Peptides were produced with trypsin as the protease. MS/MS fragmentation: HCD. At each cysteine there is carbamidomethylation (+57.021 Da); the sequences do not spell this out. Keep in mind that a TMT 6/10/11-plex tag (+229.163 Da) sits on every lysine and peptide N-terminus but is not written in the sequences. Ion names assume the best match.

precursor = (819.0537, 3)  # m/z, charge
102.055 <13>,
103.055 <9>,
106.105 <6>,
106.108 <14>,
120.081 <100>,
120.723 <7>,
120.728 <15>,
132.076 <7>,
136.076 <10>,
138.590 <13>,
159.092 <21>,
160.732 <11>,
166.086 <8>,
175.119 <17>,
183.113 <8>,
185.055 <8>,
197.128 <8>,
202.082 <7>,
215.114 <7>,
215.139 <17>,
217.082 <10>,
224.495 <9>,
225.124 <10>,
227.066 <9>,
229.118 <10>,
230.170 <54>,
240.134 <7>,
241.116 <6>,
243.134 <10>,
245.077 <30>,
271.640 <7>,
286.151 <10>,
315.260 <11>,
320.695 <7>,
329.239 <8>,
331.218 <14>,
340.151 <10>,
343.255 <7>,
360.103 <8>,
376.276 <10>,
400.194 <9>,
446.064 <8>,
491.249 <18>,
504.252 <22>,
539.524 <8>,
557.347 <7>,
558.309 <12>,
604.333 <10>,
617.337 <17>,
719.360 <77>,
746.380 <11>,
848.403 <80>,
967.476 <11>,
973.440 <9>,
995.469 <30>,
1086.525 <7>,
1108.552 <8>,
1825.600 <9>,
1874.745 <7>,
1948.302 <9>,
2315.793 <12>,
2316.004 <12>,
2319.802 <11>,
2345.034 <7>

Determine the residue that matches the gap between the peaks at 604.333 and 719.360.
The match is aspartate (D): gap 115.027, residue mass 115.027.

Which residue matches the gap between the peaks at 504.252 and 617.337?
The gap amounts to 113.085; the matching residue is leucine or isoleucine (L/I) at residue mass 113.084.

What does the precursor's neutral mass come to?
It comes to 2454.139 Da, via (m/z − 1.00728) × 3.

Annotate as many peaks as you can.
ion	m/z
y1+ +R	175.12
y4+ +SNQ	504.25
y5+ +I	617.34
y6+ +E	746.38
b1+ +T	331.22
b2+ +C	491.25
b3+ +L	604.33
b4+ +D	719.36
b5+ +E	848.40
b6+ +F	995.47
b7+ +L	1108.55
y2-NH3+	286.15
y3-NH3+	400.19
a6+	967.48
int(SN)	202.08
int(LE-CO)	215.14
int(DE-CO)	217.08
int(LE-H2O)	225.12
int(DE-H2O)	227.07
int(LD)	229.12
int(LE)	243.13
int(DE)	245.08
int(DED)	360.10
Imm-E	102.06
Imm-F	120.08
intact tag	230.17

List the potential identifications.
TCLDEFLELDEDEISNQR
P(correct): 99%

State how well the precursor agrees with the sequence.
Against the calculated m/z of 819.0547, the error is -1.2 ppm.